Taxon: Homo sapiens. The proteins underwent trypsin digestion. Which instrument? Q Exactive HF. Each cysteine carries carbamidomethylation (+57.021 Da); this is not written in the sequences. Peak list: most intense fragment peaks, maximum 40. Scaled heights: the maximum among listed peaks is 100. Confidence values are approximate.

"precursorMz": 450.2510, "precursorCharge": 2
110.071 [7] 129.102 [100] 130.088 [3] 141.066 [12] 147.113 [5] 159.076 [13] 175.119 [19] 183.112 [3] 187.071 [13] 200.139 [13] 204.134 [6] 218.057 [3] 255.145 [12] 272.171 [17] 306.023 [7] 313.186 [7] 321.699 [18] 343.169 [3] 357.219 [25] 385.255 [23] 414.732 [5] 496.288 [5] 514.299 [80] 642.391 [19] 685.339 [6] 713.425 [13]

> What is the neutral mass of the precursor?
First m/z − 1.00728, then × 2: 898.487 Da.

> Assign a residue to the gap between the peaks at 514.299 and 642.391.
A difference of 128.092 is observed; it matches lysine (K), residue mass 128.095.

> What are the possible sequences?
ADAKEIPR
Assignment confidence: 0.99

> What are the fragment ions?
m/z 175.12: y1
m/z 272.17: y2
m/z 385.26: y3
m/z 514.30: y4
m/z 642.39: y5
m/z 321.70: y5++
m/z 713.43: y6
m/z 357.22: y6++
m/z 414.73: y7++
m/z 187.07: b2
m/z 255.15: y2-NH3
m/z 496.29: y4-H2O
m/z 313.19: y5-NH3++
m/z 159.08: a2
m/z 200.14: int(AK)

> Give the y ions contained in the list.
y1, y2, y3, y4, y5, y6 and y7.